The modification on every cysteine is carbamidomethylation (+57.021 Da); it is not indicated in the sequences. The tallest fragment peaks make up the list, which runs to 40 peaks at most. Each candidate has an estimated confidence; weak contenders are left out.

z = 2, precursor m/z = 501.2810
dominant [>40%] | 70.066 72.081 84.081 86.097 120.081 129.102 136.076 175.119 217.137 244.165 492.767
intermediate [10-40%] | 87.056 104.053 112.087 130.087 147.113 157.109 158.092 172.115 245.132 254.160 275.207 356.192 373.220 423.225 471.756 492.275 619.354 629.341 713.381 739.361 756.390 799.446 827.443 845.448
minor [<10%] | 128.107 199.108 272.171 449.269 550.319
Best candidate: RPEVFPTR
Estimated confidence: 0.99
Competing matches: none in contention
Calculated monoisotopic mass: 1000.5454 Da
Intensity explained: 41%
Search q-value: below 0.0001
Protein: Mitochondrial-processing peptidase subunit beta (DPMN_120797, A0A9D4JT09)
Location: 261-268
Organism: Dreissena polymorpha
Observed mass: 1000.547 Da
Order not shown by the fragments: V4-F5, P6-T7
Labelled peaks:
| m/z | ion |
|---|---|
| 70.066 | P immonium |
| 72.081 | V immonium |
| 112.087 | R-NH3 immonium |
| 120.081 | F immonium |
| 157.109 | y1-H2O+ |
| 158.092 | y1-NH3+ |
| 175.119 | y1+ |
| 254.160 | b2+ |
| 356.192 | y3-NH3+ |
| 373.220 | y3+ |
| 423.225 | y7++ |
| 492.275 | precursor-H2O++ |
| 492.767 | precursor-NH3++ |
| 619.354 | y5+ |
| 629.341 | b5+ |
| 799.446 | a7+ |
| 827.443 | b7+ |
| 845.448 | y7+ |

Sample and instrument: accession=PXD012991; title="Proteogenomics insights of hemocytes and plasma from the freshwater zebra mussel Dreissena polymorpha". The sample was taken from Dreissena polymorpha. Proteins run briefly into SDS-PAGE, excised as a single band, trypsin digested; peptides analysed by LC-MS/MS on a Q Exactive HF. Protease for the digest: trypsin.